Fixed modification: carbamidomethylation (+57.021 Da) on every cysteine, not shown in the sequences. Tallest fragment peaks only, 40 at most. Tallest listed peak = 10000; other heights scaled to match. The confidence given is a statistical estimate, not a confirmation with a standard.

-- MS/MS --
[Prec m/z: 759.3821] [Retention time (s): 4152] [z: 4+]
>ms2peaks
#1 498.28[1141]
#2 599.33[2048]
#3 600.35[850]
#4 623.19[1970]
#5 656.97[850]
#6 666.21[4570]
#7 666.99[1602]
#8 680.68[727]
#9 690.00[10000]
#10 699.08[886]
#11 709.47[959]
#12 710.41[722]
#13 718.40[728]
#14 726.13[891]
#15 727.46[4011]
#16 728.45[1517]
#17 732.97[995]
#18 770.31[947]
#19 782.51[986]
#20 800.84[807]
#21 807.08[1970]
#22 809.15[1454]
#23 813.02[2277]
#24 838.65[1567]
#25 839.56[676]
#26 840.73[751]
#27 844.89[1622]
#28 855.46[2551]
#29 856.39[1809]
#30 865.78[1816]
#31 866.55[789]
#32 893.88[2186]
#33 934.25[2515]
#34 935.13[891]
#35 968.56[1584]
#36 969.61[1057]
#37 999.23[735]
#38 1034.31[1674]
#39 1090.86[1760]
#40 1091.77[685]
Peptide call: AGDLFIGKEEASLREIHEALQQTYCR
Posterior probability: 99%
Modifications: only the fixed ones; Chemical formula: C131H208N38O43S; Monoisotopic mass: 3033.4978 Da; Mass error: +0.5 ppm; Explained intensity: 60%; Bond coverage: 8 of 25
Matched peaks: 498.28 y3, 599.33 y4, 727.46 y5, 855.46 y6, 968.56 y7, 809.15 b15 2+, 865.78 b16 2+, 934.25 b17 2+, 1034.31 b19 2+, 690.00 b19 3+, 1090.86 b20 2+, 666.21 b13 2+ or b18 3+, 600.35 y4 M+1, 728.45 y5 M+1, 856.39 y6 M+1, 969.61 y7 M+1

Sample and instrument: For digestion, trypsin was used. MS2 resolution: low (0.5 m/z tolerance).